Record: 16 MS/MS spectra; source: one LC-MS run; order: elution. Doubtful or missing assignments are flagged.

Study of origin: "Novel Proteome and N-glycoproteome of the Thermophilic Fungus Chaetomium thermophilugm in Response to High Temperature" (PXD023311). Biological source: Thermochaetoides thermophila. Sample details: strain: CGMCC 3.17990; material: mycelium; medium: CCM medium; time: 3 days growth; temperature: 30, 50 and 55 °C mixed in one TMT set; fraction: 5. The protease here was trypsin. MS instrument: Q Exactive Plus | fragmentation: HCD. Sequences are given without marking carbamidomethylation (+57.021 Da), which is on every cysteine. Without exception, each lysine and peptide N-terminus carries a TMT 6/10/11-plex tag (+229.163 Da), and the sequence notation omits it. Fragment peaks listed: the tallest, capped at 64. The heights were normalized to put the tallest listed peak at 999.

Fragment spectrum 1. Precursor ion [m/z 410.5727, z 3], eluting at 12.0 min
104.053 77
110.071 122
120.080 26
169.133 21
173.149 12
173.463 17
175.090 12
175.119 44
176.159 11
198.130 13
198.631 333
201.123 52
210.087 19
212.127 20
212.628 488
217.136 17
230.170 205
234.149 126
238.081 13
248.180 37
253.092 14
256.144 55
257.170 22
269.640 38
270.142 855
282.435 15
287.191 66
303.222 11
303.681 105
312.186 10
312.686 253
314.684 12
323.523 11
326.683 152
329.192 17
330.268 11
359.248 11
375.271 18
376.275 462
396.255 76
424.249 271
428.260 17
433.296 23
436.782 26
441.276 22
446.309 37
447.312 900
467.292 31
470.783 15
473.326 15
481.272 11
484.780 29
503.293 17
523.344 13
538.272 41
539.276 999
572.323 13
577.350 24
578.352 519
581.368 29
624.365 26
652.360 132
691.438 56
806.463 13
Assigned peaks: 539.276: b3, 447.312: y2, 270.142: b3++, 578.352: y3, 212.628: b2++, 376.275: y1, 424.249: b2, 230.170: intact tag, 326.683: b4++, 652.360: b4, 110.071: immonium H, 104.053: immonium M, 396.255: a2, 287.191: b1, 691.438: y4, 624.365: a4, 253.092: internal-HD, 806.463: y5, 359.248: y1-NH3
Rank 1: GHDLMAK
How sure: confident
Alternatives: -
Monoisotopic mass: 1228.7004 Da
Observed mass: 1228.696 Da
Residues the ladder does not order: none

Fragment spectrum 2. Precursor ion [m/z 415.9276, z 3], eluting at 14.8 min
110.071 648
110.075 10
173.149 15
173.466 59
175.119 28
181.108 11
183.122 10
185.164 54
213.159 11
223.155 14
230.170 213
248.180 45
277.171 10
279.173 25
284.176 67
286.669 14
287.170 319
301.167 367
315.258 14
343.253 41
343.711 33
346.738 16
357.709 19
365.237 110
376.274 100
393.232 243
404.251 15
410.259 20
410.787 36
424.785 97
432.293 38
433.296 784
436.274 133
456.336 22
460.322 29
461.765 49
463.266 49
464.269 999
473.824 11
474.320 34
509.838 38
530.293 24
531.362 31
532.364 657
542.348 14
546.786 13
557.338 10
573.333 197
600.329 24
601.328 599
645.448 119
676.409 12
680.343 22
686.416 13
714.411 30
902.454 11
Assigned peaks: 464.269: b2, 433.296: y2, 532.364: y3, 110.071: immonium H, 601.328: b3, 301.167: b3++, 393.232: b1, 230.170: intact tag, 573.333: a3, 436.274: a2, 645.448: y4, 365.237: a1, 376.274: y1, 185.164: internal-LV-CO, 714.411: b4, 357.709: b4++, 686.416: a4, 213.159: internal-LV
Rank 1: YAHLVGK
How sure: confident
Alternatives: -
Monoisotopic mass: 1244.7647 Da
Observed mass: 1244.761 Da
Residues the ladder does not order: none

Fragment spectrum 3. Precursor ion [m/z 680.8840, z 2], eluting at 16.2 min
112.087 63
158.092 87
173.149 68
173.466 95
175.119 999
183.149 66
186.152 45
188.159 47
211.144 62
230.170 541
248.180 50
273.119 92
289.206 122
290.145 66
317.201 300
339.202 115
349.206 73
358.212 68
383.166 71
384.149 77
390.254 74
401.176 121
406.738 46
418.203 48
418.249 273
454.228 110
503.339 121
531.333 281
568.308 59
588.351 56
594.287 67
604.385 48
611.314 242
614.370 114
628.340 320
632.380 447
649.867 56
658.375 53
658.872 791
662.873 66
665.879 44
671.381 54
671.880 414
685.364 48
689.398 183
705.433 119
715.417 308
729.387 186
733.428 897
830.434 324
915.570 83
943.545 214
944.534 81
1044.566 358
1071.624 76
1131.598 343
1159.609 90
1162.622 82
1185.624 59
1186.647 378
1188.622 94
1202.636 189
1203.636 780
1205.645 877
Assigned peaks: 175.119: y1, 733.428: b5, 230.170: intact tag, 632.380: b4, 671.880: prec-H2O++, 1186.647: b9, 1044.566: y9, 830.434: y7, 628.340: y5, 715.417: b5-H2O, 317.201: b1, 531.333: b3, 418.249: b2, 611.314: y5-NH3, 729.387: y6, 289.206: a1, 401.176: y3-NH3, 503.339: a3, 705.433: a5, 339.202: internal-PLQ, 614.370: b4-H2O, 454.228: internal-PLQD, 273.119: y2-NH3, 158.092: y1-NH3, 1071.624: b8, 390.254: a2, 290.145: y2, 183.149: internal-PL-CO, 112.087: immonium R-NH3, 211.144: internal-PL, 418.203: y3, 604.385: a4
Rank 1: STLTTPLQDR
How sure: confident
Alternatives: -
Monoisotopic mass: 1359.7561 Da
Observed mass: 1359.753 Da
Residues the ladder does not order: P6-L7

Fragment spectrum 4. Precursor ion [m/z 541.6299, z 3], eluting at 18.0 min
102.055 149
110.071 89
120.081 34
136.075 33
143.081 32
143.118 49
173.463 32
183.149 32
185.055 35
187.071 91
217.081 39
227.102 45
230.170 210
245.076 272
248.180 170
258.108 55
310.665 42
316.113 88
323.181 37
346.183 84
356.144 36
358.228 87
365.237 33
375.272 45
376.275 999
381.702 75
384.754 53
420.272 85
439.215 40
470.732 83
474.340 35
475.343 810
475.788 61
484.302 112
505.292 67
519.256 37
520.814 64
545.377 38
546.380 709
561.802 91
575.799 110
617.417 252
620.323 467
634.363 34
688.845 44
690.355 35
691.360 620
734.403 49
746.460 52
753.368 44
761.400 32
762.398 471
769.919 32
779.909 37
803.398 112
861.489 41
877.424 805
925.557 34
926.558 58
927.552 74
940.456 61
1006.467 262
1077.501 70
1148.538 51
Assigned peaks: 376.275: y1, 475.343: y2, 877.424: b6, 546.380: y3, 691.360: b4, 762.398: b5, 620.323: b3, 245.076: internal-DE, 1006.467: b7, 617.417: y4, 230.170: intact tag, 102.055: immonium E, 187.071: internal-DA, 316.113: internal-ADE, 358.228: b1, 1077.501: b8, 505.292: b2, 258.108: internal-DAA, 746.460: y5, 1148.538: b9, 734.403: a5, 861.489: y6, 217.081: internal-DE-CO, 120.081: immonium F, 143.081: internal-AA
Rank 1: QFDAADEAAVK
How sure: confident
Alternatives: -
Monoisotopic mass: 1621.8717 Da
Observed mass: 1621.868 Da
Residues the ladder does not order: none

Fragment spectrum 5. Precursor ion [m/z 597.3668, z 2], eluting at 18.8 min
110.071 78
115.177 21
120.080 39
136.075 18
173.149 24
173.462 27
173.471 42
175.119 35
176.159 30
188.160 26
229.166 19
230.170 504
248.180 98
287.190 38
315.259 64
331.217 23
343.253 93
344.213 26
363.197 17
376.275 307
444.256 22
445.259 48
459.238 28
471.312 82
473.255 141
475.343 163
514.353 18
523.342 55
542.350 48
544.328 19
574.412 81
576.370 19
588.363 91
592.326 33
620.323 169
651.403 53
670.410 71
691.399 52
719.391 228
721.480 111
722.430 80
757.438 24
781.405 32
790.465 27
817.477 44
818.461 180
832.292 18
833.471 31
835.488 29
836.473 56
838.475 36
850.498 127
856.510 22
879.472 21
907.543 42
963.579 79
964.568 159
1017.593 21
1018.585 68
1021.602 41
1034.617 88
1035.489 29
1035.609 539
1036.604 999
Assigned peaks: 230.170: intact tag, 376.275: y1, 719.391: b5, 818.461: b6, 620.323: b4, 475.343: y2, 473.255: b3, 721.480: y4, 588.363: prec-H2O++, 574.412: y3, 691.399: a5, 445.259: a3, 907.543: y6, 120.080: immonium F, 287.190: b1, 592.326: a4, 790.465: a6, 344.213: b2
Rank 1: GGEFVVK
How sure: confident
Alternatives: -
Monoisotopic mass: 1192.7222 Da
Observed mass: 1192.719 Da
Residues the ladder does not order: none

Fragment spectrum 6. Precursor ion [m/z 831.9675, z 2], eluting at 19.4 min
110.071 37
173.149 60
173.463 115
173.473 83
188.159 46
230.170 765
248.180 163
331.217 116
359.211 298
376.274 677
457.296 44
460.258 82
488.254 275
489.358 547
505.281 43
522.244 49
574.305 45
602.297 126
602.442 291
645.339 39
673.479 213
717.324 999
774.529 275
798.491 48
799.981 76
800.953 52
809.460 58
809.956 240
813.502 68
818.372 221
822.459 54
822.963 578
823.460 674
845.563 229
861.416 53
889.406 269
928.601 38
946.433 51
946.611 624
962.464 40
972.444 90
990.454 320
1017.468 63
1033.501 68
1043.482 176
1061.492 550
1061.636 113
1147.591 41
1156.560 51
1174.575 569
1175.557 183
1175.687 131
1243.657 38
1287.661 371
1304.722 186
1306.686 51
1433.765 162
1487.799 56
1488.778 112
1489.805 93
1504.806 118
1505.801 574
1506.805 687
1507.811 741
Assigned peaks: 717.324: b4, 230.170: intact tag, 376.274: y1, 823.460: prec-NH3++, 946.611: y7, 822.963: prec-H2O++, 1174.575: b9, 1061.492: b8, 489.358: y2, 1287.661: b10, 990.454: b7, 359.211: b1, 602.442: y3, 774.529: y5, 488.254: b2, 889.406: b6, 845.563: y6, 818.372: b5, 673.479: y4, 1304.722: y10, 1043.482: b8-H2O, 1175.687: y9, 602.297: b3, 331.217: a1, 1061.636: y8, 972.444: b7-H2O, 460.258: a2, 1033.501: a8, 861.416: a6, 1156.560: b9-H2O, 574.305: a3, 962.464: a7, 928.601: y7-H2O
Rank 1: EENDTATAILK
How sure: confident
Alternatives: -
Monoisotopic mass: 1661.9242 Da
Observed mass: 1661.920 Da
Residues the ladder does not order: none

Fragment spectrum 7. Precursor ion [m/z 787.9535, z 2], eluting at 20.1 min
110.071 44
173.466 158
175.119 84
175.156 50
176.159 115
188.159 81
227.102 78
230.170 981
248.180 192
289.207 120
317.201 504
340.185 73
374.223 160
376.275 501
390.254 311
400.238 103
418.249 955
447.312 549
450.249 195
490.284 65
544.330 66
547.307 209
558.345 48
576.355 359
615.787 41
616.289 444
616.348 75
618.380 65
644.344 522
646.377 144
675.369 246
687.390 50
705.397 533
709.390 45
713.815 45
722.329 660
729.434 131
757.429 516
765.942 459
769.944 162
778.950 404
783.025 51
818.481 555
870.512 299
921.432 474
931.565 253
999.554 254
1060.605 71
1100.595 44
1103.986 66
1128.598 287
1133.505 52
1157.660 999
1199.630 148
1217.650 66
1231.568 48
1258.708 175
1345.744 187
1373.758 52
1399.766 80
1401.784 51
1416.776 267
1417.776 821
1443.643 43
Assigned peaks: 1157.660: y8, 230.170: intact tag, 418.249: b2, 818.481: y5, 447.312: y2, 705.397: y4, 644.344: b4, 757.429: b5, 317.201: b1, 376.275: y1, 778.950: prec-H2O++, 576.355: y3, 390.254: a2, 870.512: b6, 1128.598: b8, 999.554: b7, 931.565: y6, 1258.708: y9, 1199.630: b9, 729.434: a5, 289.207: a1, 400.238: b2-H2O, 227.102: internal-PE, 616.348: a4, 340.185: internal-PEI, 1060.605: y7, 687.390: y4-H2O, 558.345: y3-H2O, 1100.595: a8
Rank 1: STPEIIEEAK
How sure: confident
Alternatives: -
Monoisotopic mass: 1573.8969 Da
Observed mass: 1573.892 Da
Residues the ladder does not order: none

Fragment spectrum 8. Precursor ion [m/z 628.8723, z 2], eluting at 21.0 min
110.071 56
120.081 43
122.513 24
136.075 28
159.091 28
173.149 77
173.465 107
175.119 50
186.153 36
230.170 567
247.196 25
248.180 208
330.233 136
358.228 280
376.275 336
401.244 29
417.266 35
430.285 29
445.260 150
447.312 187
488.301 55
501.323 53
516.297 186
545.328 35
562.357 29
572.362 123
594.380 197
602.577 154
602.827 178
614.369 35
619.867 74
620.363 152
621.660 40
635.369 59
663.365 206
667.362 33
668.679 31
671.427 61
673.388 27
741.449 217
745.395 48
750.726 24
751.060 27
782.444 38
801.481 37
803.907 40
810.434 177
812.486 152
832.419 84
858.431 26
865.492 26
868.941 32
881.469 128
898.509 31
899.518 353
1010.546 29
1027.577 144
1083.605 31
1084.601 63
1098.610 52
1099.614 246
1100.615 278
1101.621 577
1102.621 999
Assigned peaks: 230.170: intact tag, 899.518: y6, 376.275: y1, 358.228: b1, 741.449: y4, 663.365: b4, 594.380: y3, 447.312: y2, 516.297: b3, 810.434: b5, 812.486: y5, 620.363: prec-NH3++, 445.260: b2, 330.233: a1, 881.469: b6, 619.867: prec-H2O++, 635.369: a4, 488.301: a3, 120.081: immonium F, 417.266: a2, 430.285: y2-NH3
Rank 1: QSAFFAK
How sure: confident
Alternatives: -
Monoisotopic mass: 1255.7331 Da
Observed mass: 1255.730 Da
Residues the ladder does not order: none

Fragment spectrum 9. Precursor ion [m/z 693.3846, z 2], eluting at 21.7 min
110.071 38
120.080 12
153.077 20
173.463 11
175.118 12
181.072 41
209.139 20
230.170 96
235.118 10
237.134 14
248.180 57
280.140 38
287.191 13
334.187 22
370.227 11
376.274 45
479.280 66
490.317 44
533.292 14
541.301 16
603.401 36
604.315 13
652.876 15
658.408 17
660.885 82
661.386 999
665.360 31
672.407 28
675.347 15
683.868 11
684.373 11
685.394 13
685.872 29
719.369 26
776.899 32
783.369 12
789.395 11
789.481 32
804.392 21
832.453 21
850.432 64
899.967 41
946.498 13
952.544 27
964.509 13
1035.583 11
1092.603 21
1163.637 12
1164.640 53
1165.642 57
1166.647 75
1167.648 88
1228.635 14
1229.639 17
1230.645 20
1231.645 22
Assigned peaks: 661.386: prec-CH4SO++, 230.170: intact tag, 376.274: y1, 490.317: y2, 603.401: y3, 789.481: y4, 952.544: y5, 719.369: b4-CH4SO, 832.453: b5-CH4SO, 533.292: b3-CH4SO, 946.498: b6-CH4SO, 287.191: b1, 783.369: b4, 684.373: prec-H2O++, 370.227: b2-CH4SO, 1035.583: y6-CH4SO
Rank 1: GM(+15.99)YWINK
How sure: probable
Alternatives: -
Monoisotopic mass: 1384.7579 Da
Observed mass: 1384.755 Da
Residues the ladder does not order: none

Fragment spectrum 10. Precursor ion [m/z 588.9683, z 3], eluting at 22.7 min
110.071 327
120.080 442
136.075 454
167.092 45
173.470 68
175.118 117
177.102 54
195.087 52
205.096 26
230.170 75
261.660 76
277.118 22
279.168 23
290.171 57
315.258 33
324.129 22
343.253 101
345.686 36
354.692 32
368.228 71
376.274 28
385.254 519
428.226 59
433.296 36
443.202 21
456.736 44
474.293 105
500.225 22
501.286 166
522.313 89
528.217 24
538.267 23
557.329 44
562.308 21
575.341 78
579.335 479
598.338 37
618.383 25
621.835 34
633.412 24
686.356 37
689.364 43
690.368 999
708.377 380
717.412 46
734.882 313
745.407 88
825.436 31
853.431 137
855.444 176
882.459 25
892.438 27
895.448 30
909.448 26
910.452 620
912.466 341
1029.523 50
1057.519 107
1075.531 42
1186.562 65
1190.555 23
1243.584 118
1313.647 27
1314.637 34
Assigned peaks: 690.368: b4, 910.452: b6, 385.254: y3, 579.335: y5, 136.075: immonium Y, 120.080: immonium F, 708.377: y6, 912.466: y8, 110.071: immonium H, 855.444: y7, 853.431: b5, 1243.584: b9, 175.118: y1, 1057.519: b7, 474.293: b2, 343.253: b1, 522.313: y4, 575.341: b3, 261.660: y4++, 230.170: intact tag, 368.228: y3-NH3, 1186.562: b8, 428.226: y7++, 290.171: y5++, 177.102: internal-GF-CO, 195.087: internal-GH, 1029.523: a7, 167.092: internal-GH-CO, 557.329: b3-H2O, 456.736: y8++, 1075.531: y9, 345.686: y6-H2O++, 315.258: a1, 354.692: y6++, 825.436: a5, 892.438: b6-H2O, 205.096: internal-GF, 882.459: a6, 1190.555: y10, 538.267: y9++, 324.129: internal-EGH, 277.118: internal-FE, 562.308: y5-NH3
Rank 1: IMTDYGFEGHPLR
How sure: confident
Alternatives: -
Monoisotopic mass: 1763.8868 Da
Observed mass: 1763.883 Da
Residues the ladder does not order: P11-L12

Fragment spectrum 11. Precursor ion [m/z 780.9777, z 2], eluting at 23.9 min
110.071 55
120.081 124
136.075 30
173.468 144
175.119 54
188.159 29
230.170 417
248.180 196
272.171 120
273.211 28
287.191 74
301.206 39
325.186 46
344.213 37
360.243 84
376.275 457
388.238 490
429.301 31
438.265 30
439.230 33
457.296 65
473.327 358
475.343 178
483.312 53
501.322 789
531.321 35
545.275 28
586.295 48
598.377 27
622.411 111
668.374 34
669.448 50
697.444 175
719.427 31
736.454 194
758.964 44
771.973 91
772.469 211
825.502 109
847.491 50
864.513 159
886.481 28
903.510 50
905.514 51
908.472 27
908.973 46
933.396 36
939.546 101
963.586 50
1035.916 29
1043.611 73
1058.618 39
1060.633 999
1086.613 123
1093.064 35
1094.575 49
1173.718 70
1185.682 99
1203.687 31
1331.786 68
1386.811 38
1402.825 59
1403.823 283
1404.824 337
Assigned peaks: 1060.633: y7, 501.322: b3, 388.238: b2, 376.275: y1, 230.170: intact tag, 473.327: a3, 772.469: prec-NH3++, 736.454: y4, 475.343: y2, 697.444: b5, 864.513: y5, 120.081: immonium F, 1086.613: b8, 622.411: y3, 825.502: b6, 939.546: b7, 1185.682: b9, 771.973: prec-H2O++, 360.243: a2, 287.191: b1, 1043.611: y7-NH3, 1173.718: y8, 483.312: b3-H2O, 669.448: a5, 963.586: y6, 847.491: y5-NH3, 586.295: internal-PVQNF, 325.186: internal-PVQ, 1058.618: a8, 439.230: internal-PVQN, 719.427: y4-NH3, 598.377: b4
Rank 1: GTIPVQNFVK
How sure: confident
Alternatives: -
Monoisotopic mass: 1559.9441 Da
Observed mass: 1559.941 Da
Residues the ladder does not order: none

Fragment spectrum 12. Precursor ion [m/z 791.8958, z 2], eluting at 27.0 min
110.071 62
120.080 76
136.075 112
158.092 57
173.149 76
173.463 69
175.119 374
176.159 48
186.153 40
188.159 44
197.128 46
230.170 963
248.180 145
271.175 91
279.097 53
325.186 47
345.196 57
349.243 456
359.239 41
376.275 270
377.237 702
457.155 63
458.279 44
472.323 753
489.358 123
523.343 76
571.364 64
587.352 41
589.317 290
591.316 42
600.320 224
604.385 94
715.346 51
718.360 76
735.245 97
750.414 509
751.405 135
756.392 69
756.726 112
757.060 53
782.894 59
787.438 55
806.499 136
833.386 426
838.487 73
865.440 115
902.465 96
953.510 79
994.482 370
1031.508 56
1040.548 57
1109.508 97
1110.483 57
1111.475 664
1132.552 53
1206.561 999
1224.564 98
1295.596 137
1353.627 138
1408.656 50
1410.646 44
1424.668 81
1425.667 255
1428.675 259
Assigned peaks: 1206.561: y10, 230.170: intact tag, 472.323: y4, 377.237: b1, 1111.475: b7, 750.414: y6, 349.243: a1, 833.386: b5, 175.119: y1, 994.482: y8, 589.317: b3, 1295.596: b9, 865.440: y7, 136.075: immonium Y, 1224.564: b8, 1109.508: y9, 735.245: internal-PDEDYD, 271.175: y2-NH3, 120.080: immonium F, 718.360: b4, 457.155: internal-PDED, 782.894: prec-H2O++, 158.092: y1-NH3, 279.097: internal-DY, 587.352: y5, 359.239: y3
Rank 1: FPDEDYDLALR
How sure: confident
Alternatives: -
Monoisotopic mass: 1581.7878 Da
Observed mass: 1581.777 Da
Residues the ladder does not order: none

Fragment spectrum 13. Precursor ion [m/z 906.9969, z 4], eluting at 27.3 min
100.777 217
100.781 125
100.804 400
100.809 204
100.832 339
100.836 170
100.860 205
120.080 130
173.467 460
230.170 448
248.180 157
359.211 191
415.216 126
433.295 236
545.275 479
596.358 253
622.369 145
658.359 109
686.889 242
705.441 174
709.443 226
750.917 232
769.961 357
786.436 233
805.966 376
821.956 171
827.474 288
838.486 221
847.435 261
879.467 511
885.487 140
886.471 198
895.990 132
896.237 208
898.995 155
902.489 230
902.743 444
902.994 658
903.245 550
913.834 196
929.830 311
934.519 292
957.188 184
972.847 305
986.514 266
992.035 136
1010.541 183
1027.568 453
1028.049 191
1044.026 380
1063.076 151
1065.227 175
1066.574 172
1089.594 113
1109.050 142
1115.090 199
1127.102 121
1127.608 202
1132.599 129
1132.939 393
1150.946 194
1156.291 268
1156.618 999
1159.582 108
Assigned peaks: 902.994: prec-NH3++++ isotope, 903.245: prec-NH3++++ 2nd isotope, 879.467: b12++, 545.275: b3, 230.170: intact tag, 902.743: prec-NH3++++, 1044.026: b15++, 769.961: y9++, 929.830: b19+++, 972.847: b20+++, 934.519: y12++, 827.474: y10++, 986.514: b14++, 596.358: y3, 686.889: b8++, 433.295: y2, 786.436: b10++, 750.917: b9++, 902.489: prec-H2O++++, 709.443: y4, 838.486: y5, 1127.608: y16++ isotope, 886.471: b6, 913.834: y18+++, 359.211: b1, 1010.541: b21+++, 705.441: y8++, 821.956: b11++, 1063.076: y15++, 622.369: b7++, 992.035: y13++, 1127.102: y16++, 1089.594: y23+++, 658.359: b4
Rank 1: EADIVEKEQAADVDDETLKELYGK
How sure: confident
Alternatives: -
Monoisotopic mass: 3623.9593 Da
Observed mass: 3623.958 Da
Residues the ladder does not order: A2-D3, V5-E6, V13-D14, T17-K19, G23-K24

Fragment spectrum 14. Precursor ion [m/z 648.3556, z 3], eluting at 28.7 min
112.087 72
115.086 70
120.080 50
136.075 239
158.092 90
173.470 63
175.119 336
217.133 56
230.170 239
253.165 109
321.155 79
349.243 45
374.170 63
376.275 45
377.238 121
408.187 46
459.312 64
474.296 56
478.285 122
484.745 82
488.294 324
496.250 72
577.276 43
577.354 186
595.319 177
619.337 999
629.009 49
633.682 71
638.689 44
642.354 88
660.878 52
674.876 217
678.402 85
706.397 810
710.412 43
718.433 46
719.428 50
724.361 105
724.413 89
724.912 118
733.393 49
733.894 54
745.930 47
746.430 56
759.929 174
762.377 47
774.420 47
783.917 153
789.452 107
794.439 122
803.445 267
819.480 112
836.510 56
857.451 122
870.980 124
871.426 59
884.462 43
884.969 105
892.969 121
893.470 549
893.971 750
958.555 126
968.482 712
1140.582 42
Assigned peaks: 619.337: y10++, 706.397: b4, 968.482: y8, 175.119: y1, 488.294: b6++, 803.445: b12++, 136.075: immonium Y, 230.170: intact tag, 674.876: b9++, 577.354: b3, 595.319: y5, 759.929: b11++, 783.917: y13++, 958.555: b6-NH3, 794.439: b12-H2O++, 478.285: b2, 377.238: b1, 724.912: b10++ isotope, 819.480: b5, 724.361: y6, 884.969: b13++, 158.092: y1-NH3, 724.413: b10++, 642.354: prec-H2O+++, 678.402: a4, 484.745: y8++, 321.155: y2-NH3, 112.087: immonium R-NH3, 496.250: y4, 374.170: internal-PFE, 871.426: y7, 733.894: y12++ isotope, 120.080: immonium F, 733.393: y12++, 408.187: y3-NH3, 349.243: a1
Rank 1: FTVELRPFEVASYR
How sure: confident
Alternatives: -
Monoisotopic mass: 1942.0515 Da
Observed mass: 1942.045 Da
Residues the ladder does not order: none

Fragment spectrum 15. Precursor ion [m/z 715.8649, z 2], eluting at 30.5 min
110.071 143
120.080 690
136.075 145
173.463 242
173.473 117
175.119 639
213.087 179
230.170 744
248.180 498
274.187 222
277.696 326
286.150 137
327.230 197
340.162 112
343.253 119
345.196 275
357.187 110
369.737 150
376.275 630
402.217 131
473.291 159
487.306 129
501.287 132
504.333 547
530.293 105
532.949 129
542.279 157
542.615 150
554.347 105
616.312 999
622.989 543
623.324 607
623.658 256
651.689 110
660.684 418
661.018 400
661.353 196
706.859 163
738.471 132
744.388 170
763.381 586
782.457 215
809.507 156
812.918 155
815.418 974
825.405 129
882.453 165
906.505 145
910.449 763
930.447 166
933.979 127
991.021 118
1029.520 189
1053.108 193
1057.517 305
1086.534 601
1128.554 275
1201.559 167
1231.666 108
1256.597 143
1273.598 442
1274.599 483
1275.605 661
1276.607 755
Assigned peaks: 616.312: b4, 815.418: y6, 910.449: b6, 230.170: intact tag, 120.080: immonium F, 175.119: y1, 1086.534: y9, 763.381: b5, 1057.517: b7, 1128.554: b8, 345.196: b1, 1029.520: y8, 930.447: y7, 882.453: a6, 706.859: prec-H2O++, 473.291: a3, 286.150: y2-NH3, 501.287: b3, 402.217: b2, 357.187: y3-NH3
Rank 1: DGVDFFFAQR
How sure: confident
Alternatives: -
Monoisotopic mass: 1429.7193 Da
Observed mass: 1429.715 Da
Residues the ladder does not order: none

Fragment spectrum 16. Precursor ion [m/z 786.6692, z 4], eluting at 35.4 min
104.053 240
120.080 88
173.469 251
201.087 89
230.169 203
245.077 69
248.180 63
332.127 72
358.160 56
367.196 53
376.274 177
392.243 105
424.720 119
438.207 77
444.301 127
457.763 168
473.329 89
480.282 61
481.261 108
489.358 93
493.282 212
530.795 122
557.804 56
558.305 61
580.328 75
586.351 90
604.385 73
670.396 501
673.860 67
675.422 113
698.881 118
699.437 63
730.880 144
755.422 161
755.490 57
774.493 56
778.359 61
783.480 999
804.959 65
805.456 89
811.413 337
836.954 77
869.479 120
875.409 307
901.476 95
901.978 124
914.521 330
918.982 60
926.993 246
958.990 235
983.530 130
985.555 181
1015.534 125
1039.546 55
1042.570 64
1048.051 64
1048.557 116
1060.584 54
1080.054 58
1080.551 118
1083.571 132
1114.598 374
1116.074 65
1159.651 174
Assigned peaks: 783.480: b5, 670.396: b4, 1114.598: b8, 811.413: y7-CH4SO, 914.521: b6, 875.409: y7, 926.993: y14-CH4SO++, 104.053: immonium M, 958.990: y14++, 230.169: intact tag, 985.555: b7, 730.880: y10++, 983.530: y15-CH4SO++, 444.301: b2, 1015.534: y15++, 901.978: y13++ isotope, 869.479: y13-CH4SO++, 698.881: y10-CH4SO++, 1080.551: y16++ isotope, 1048.557: prec+++, 901.476: y13++, 586.351: internal-NNK, 201.087: internal-AE, 805.456: y12-CH4SO++ isotope, 836.954: y12++, 438.207: y7++, 332.127: internal-MAE, 245.077: internal-DE, 673.860: y9++, 804.959: y12-CH4SO++, 1048.051: y16-CH4SO++, 699.437: internal-LNNK, 558.305: y12+++, 778.359: y6, 1080.054: y16++, 755.490: a5, 358.160: internal-EID
Rank 1: LTPEIMAEIDEVLNNKPPEVM(+15.99)MR
How sure: possible
Alternatives: LTPEIMAEIDEVLNNKPPEVMM(+15.99)R, possible
The fragments leave the site open.
Observed mass: 3142.648 Da